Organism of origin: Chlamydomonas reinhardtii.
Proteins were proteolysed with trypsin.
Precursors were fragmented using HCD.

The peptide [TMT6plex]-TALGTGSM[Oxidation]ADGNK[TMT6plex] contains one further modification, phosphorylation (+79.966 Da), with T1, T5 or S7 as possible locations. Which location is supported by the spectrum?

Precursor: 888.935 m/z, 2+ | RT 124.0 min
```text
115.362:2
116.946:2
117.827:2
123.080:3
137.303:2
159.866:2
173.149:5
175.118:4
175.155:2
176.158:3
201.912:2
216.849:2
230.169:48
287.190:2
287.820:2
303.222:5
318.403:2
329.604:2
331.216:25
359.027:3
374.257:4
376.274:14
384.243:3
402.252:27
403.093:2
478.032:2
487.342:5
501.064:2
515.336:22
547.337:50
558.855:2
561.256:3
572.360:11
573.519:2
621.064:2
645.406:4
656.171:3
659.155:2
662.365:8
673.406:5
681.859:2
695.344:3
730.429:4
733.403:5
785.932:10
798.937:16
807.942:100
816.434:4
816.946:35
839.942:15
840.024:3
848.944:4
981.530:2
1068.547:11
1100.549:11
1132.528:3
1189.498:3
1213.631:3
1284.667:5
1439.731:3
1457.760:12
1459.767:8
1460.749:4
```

Localized to S7: [TMT6plex]-TALGTGS[Phospho]M[Oxidation]ADGNK[TMT6plex]. There is a fit between b5 at 673.406 and b6 at 730.429 and S7, and none between b5 at 673.406 and b6 at 730.429 and T5. The ion evidence from b1 at 331.216, b2 at 402.252 and b3 at 515.336 matches a modified S7 and not a modification on T1.

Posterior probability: 99%
Annotation: tag ion = 230.169 | a1 = 303.222 | b1 = 331.216 | a2 = 374.257 | y1 = 376.274 | b2-H2O = 384.243 | b2 = 402.252 | a3 = 487.342 | b3 = 515.336 | y3 = 547.337 | b4 = 572.360 | a5 = 645.406 | y4 = 662.365 | b5 = 673.406 | b6 = 730.429 | y5 = 733.403 | y6-CH4SO = 816.434 | parent-H3PO4 2+ = 839.942